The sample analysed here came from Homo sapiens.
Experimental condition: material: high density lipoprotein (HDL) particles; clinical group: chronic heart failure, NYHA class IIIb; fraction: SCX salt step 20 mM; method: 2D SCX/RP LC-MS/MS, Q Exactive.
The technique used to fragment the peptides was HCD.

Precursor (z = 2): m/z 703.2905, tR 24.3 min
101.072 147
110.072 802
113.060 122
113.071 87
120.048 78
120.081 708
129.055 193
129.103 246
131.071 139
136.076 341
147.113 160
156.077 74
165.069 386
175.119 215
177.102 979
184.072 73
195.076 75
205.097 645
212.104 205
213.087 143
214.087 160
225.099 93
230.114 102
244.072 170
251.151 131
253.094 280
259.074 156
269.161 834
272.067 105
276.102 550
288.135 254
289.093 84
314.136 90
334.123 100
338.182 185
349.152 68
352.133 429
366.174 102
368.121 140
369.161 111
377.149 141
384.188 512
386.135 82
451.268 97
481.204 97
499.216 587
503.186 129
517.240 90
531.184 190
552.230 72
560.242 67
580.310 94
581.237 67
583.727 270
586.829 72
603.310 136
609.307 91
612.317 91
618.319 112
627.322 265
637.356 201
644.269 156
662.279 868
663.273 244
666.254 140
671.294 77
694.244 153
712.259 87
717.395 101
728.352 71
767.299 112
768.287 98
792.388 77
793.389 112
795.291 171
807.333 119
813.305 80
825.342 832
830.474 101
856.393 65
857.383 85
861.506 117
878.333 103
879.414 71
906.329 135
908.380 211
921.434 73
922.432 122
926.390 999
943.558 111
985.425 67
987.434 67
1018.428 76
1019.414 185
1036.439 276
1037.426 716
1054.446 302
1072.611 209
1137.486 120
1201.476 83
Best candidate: GFM[Oxidation]QTYYDDHL (0.99)
Elemental formula: C63H84N14O21S; Monoisotopic mass: 1404.5656 Da; Error: +0.6 ppm; Observed mass: 1404.566 Da; Order not fixed by the main ion series: G1-F2, H10-L11
Labelled peaks: 269.161 (y2); 384.188 (y3); 499.216 (y4); 662.279 (y5); 825.342 (y6); 926.390 (y7); 1054.446 (y8); 1201.476 (y9); 205.097 (b2); 352.133 (b3); 581.237 (b5); 251.151 (y2-H2O); 366.174 (y3-H2O); 481.204 (y4-H2O); 644.269 (y5-H2O); 807.333 (y6-H2O); 908.380 (y7-H2O); 1036.439 (y8-H2O); 1037.426 (y8-NH3); 1137.486 (y9-CH4SO); 288.135 (b3-CH4SO); 334.123 (b3-H2O); 517.240 (b5-CH4SO); 177.102 (a2); 671.294 (precursor-CH4SO++); 212.104 (QT-H2O internal); 225.099 (DH-CO internal); 230.114 (QT internal); 253.094 (DH internal); 276.102 (M[Oxidation]Q internal); 368.121 (DDH internal); 377.149 (M[Oxidation]QT internal); 531.184 (YDDH internal); 101.072 (imm Q); 110.072 (imm H); 120.081 (imm F); 136.076 (imm Y)